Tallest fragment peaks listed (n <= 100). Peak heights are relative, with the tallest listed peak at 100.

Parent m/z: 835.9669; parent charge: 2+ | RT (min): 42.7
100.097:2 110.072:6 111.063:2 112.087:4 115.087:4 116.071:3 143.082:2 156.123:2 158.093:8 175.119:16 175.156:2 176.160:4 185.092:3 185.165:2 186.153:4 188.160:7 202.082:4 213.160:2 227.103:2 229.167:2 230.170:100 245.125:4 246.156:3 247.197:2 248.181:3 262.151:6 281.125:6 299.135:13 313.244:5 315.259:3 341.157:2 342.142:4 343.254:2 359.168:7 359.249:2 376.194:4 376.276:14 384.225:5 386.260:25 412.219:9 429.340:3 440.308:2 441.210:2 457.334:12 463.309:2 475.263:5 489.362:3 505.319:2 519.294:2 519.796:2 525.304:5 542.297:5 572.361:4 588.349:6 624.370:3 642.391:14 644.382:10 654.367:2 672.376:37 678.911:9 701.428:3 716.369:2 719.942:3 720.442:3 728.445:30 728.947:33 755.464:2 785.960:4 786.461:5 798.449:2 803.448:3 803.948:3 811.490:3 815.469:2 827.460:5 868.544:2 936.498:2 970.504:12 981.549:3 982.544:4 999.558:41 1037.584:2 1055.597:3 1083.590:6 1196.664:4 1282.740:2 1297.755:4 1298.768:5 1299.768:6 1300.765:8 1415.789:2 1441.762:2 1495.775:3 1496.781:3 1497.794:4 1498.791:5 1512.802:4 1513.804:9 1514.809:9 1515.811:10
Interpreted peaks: y1+ +R 175.119, y2+ +S 262.151, y3+ +N 376.194, y4+ +V 475.263, y5+ +L 588.349, y6+ +I 701.428, y7+ +N 815.469, y9+ +PS 999.558, b3+ +[+229.1629]-DVK[+100.0160] 672.376, b6+ +PSN 970.504, b7+ +I 1083.590, b7++ 542.297, b8+ +L 1196.664, y1-NH3+ 158.093, y2-NH3+ 245.125, y3-NH3+ 359.168, y7-NH3+ 798.449, y9-H2O+ 981.549, b3-H2O+ 654.367, a3+ 644.382, a7+ 1055.597, p-NH3++ 827.460, int(PSN-H2O) 281.125, int(PSN) 299.135, int(PSNI) 412.219, int(PSNIL) 525.304, int(PSNILV) 624.370, R-NH3 immonium 112.087, intact tag 230.170
Best hit: [+229.1629]-DVK[+100.0160]PSNILVNSR (confidence 0.90)
Molecular formula: C69[13C]4H124N19[15N]O24
Calculated monoisotopic mass: 1669.9202 Da
Error: -0.6 ppm
Intensity explained: 48%
Cleavages seen: 8 of 11
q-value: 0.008
Observed mass: 1669.919 Da

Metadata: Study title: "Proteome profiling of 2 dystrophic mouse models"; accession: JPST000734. The sample under study is from Mus musculus. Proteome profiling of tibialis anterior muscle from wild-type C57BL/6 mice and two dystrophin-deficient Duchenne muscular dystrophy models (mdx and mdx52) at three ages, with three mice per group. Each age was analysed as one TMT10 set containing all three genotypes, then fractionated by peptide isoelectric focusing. Sample details: strain: C57BL/6 background; material: tibialis anterior muscle; health: mixed: healthy and Duchenne muscular dystrophy models; multiplexed genotypes: wild type, mdx, mdx52 (3 mice each); fraction: IEF fraction 40. Protein digestion was performed with trypsin. These are HCD spectra acquired on Q Exactive.